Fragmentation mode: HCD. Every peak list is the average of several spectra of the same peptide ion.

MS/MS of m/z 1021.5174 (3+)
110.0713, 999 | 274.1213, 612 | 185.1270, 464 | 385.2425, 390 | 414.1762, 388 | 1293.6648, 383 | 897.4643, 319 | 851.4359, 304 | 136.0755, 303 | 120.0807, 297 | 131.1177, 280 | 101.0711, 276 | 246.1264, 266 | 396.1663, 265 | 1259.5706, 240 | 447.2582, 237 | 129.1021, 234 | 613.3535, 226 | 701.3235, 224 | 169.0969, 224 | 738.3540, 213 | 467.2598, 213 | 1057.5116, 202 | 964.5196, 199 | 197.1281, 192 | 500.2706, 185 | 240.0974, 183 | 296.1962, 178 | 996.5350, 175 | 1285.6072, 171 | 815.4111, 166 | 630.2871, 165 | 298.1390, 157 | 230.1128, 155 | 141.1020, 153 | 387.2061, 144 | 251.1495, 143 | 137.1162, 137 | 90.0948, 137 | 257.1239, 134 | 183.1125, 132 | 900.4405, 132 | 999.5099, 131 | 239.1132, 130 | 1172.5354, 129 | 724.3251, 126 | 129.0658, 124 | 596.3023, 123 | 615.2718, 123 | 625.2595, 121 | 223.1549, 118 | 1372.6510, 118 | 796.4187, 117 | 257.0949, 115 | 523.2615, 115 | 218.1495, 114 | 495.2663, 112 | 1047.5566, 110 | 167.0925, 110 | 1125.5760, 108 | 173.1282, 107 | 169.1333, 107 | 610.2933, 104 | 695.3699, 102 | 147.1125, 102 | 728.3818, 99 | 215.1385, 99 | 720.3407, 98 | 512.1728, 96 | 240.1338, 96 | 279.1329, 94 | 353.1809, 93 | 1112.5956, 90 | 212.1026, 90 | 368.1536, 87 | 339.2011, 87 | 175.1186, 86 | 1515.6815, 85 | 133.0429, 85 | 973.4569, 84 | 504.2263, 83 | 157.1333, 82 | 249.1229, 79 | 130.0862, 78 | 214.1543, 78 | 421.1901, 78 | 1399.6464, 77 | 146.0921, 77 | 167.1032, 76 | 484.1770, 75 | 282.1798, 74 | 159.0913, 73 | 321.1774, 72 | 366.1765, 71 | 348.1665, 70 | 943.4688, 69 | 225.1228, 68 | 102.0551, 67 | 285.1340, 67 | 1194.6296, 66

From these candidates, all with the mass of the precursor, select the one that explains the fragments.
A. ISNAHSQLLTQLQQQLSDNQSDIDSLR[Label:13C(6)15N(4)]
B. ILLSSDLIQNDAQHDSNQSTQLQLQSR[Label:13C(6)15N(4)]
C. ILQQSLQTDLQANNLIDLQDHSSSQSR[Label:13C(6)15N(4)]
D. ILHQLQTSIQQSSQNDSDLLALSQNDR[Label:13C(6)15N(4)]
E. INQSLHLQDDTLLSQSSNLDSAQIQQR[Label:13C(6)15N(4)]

A fits best. Matched fragment ions of the b and y series: 17 for A, 2 for B, 1 for C, 2 for D and 2 for E.

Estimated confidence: almost certain
Identified fragments: [(110.0713, "imm H"), (185.1270, "y1+"), (385.2425, "y3+"), (851.4359, "b8+"), (101.0711, "imm Q"), (1259.5706, "y11+"), (613.3535, "y5+"), (738.3540, "b7+"), (1057.5116, "y9+"), (964.5196, "b9+"), (500.2706, "y4+"), (815.4111, "y7+"), (630.2871, "y11++"), (298.1390, "b3-NH3+"), (183.1125, "b2-H2O+"), (1172.5354, "y10+"), (1372.6510, "y12+"), (523.2615, "b5+"), (495.2663, "a5+"), (1047.5566, "b10-H2O+"), (173.1282, "a2+"), (610.2933, "b6+"), (728.3818, "y6+"), (720.3407, "b7-H2O+"), (943.4688, "y8+")]